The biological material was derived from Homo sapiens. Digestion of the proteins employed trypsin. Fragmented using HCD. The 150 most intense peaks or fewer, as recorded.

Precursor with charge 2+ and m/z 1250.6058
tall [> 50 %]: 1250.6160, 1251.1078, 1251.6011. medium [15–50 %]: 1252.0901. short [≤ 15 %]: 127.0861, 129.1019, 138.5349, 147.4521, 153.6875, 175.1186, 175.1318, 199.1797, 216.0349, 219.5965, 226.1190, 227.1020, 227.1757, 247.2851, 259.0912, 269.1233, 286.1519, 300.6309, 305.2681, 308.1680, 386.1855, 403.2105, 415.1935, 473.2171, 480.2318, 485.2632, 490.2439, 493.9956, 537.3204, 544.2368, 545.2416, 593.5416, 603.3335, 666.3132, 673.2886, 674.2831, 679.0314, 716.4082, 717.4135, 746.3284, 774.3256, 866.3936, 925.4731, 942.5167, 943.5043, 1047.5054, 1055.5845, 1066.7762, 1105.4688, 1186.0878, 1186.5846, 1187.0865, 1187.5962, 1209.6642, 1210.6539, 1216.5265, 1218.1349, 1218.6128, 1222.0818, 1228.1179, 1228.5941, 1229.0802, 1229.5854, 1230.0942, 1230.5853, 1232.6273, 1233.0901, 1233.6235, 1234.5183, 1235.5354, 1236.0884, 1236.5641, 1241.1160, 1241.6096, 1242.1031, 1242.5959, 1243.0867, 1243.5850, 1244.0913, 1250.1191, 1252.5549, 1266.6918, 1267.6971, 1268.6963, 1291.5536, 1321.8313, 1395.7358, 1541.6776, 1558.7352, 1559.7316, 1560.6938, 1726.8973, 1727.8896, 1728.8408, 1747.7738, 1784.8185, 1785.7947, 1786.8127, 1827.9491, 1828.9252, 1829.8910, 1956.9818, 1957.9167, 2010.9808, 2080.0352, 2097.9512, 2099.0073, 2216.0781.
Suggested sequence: EREEETPAYQ[Deamidated]GPGIPELLSPMR 0.99
Mods: deamidation on Q10
Elemental formula: C108H170N28O38S
Calculated monoisotopic mass: 2499.1952 Da
Explained intensity: 86%
Neutral mass: 2499.197 Da
Annotated peaks:
175.1186: y1
403.2105: y3
490.2439: y4
603.3335: y5
716.4082: y6
942.5167: y8
1055.5845: y9
1209.6642: y11
1266.6918: y12
1395.7358: y13
1726.8973: y16
1827.9491: y17
1956.9818: y18
1186.0878: y21++
286.1519: b2
415.1935: b3
544.2368: b4
673.2886: b5
774.3256: b6
1105.4688: b9
1234.5183: b10
1291.5536: b11
1558.7352: b14
1784.8185: b16
2010.9808: b18
386.1855: y3-NH3
473.2171: y4-NH3
925.4731: y8-NH3
269.1233: b2-NH3
1216.5265: b10-H2O
1541.6776: b14-NH3
2080.0352: b19-H2O
1241.6096: p-H2O++
1250.6160: p++
199.1797: internal LL-CO
227.1020: internal PE
227.1757: internal LL
259.0912: internal EE
545.2416: b4 M+1
717.4135: y6 M+1
1186.5846: y21++ M+1
1187.0865: y21++ M+2
1187.5962: y21++ M+3
1242.1031: p-H2O++ M+1
1242.5959: p-H2O++ M+2
1251.1078: p++ M+1
1251.6011: p++ M+2
1267.6971: y12 M+1
1268.6963: y12 M+2
1559.7316: b14 M+1
1727.8896: y16 M+1